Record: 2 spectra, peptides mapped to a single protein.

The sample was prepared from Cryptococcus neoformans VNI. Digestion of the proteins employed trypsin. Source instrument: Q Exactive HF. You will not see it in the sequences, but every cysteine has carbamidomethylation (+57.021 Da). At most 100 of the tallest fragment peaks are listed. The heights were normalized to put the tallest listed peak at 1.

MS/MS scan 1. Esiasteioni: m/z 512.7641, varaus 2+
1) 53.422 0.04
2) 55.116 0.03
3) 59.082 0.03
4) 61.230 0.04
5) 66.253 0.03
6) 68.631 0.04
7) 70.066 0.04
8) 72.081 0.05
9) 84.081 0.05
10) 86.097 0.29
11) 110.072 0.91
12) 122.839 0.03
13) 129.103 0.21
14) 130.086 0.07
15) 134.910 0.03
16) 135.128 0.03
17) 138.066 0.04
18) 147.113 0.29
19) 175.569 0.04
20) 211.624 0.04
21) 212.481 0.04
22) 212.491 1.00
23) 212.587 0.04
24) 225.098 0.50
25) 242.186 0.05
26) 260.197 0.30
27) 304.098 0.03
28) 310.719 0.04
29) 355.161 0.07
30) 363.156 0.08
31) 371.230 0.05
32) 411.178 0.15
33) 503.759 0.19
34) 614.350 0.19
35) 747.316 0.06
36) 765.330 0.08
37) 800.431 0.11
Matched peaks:
70.066 → Imm-P
84.081 → Imm-K-NH3
86.097 → Imm-L/I
110.072 → Imm-H
129.103 → y1-H2O
130.086 → y1-NH3
147.113 → y1
225.098 → b2
242.186 → y2-H2O
260.197 → y2
355.161 → int(PQE)
371.230 → y3-H2O
411.178 → b3
503.759 → p-H2O++
614.350 → y5
747.316 → b6-H2O
765.330 → b6
800.431 → y6
Ranking:
  HSWPQELK (very strong, 99%)

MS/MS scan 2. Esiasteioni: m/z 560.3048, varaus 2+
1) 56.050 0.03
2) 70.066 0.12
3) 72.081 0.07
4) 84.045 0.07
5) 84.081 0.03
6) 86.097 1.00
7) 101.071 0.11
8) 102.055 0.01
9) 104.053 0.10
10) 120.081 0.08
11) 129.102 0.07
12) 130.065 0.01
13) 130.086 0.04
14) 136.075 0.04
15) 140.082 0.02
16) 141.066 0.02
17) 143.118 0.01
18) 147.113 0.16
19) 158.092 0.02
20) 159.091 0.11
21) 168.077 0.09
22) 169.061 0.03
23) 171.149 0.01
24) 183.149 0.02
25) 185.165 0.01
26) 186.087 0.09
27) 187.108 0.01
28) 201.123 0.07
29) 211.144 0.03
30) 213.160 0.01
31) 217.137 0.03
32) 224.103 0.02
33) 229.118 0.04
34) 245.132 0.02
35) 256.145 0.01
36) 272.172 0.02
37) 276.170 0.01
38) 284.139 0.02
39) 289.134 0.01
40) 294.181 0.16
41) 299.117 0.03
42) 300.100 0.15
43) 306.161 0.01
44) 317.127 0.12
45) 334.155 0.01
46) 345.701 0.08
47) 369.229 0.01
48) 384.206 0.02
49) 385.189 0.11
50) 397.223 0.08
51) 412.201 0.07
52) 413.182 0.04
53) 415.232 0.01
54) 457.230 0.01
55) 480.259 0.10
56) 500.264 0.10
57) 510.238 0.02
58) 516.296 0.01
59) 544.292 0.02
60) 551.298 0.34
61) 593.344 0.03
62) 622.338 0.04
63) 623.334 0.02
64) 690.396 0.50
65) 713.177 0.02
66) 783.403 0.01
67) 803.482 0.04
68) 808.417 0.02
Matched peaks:
70.066 → Imm-P
84.045 → Imm-Q-NH3
84.081 → Imm-K-NH3
86.097 → Imm-L/I
101.071 → a1
104.053 → Imm-M
120.081 → Imm-F
129.102 → y1-H2O
130.086 → y1-NH3
147.113 → y1
158.092 → a2
159.091 → Imm-W
168.077 → b2-H2O
169.061 → b2-NH3
183.149 → int(LP-CO)
186.087 → b2
211.144 → int(LP)
217.137 → int(ML-CO)
245.132 → int(ML)
276.170 → y2-H2O
289.134 → a3
294.181 → y2
299.117 → b3-H2O
300.100 → b3-NH3
306.161 → int(WF-CO)
317.127 → b3
334.155 → int(WF)
345.701 → y5++
397.223 → int(PLW)
412.201 → b4-H2O
413.182 → b4-NH3
480.259 → y3
510.238 → b5-NH3
544.292 → int(PLWF)
551.298 → p-H2O++
593.344 → y4
622.338 → b6-H2O
690.396 → y5
803.482 → y6
808.417 → b7-H2O
Ranking:
  QGMLPLWFK (very strong, 99%)

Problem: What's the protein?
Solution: Aconitate hydratase, mitochondrial (CNAG_01137, J9VL89).

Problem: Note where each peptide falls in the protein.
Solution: HSWPQELK (376-383), QGMLPLWFK (707-715).

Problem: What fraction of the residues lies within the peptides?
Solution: 17 of 792 amino acid residues (2%).